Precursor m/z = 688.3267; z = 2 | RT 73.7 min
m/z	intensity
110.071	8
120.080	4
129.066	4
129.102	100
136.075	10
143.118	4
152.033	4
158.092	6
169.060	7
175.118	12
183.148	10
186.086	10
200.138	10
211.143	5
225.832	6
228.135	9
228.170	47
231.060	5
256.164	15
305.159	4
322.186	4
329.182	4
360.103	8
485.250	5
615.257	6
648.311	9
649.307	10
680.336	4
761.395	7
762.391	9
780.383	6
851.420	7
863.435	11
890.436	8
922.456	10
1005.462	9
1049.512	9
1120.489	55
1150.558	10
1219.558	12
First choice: [Carbamidomethyl]-VVDDEIYYFR - 0.75
Observed mass: 1374.639 Da
Labelled peaks:
120.080 → Imm-F
129.102 → a1
136.075 → Imm-Y
158.092 → y1-NH3
175.118 → y1
228.170 → a2
231.060 → internal DD
256.164 → b2
305.159 → y2-NH3
322.186 → y2
360.103 → internal DDE
485.250 → y3
615.257 → b5
648.311 → y4
761.395 → y5
890.436 → y6
1005.462 → y7
1120.489 → y8
1219.558 → y9

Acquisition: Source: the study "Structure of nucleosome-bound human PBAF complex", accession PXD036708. Sample source (organism): Homo sapiens. Conditions of this sample: strain: Expi293F; material: purified recombinant PBAF complex bound to acetylated nucleosome; treatment: DSS cross-linking with ADP-BeF3. The peptides result from digestion with trypsin. Fragmentation was carried out by HCD, with Q Exactive as the instrument.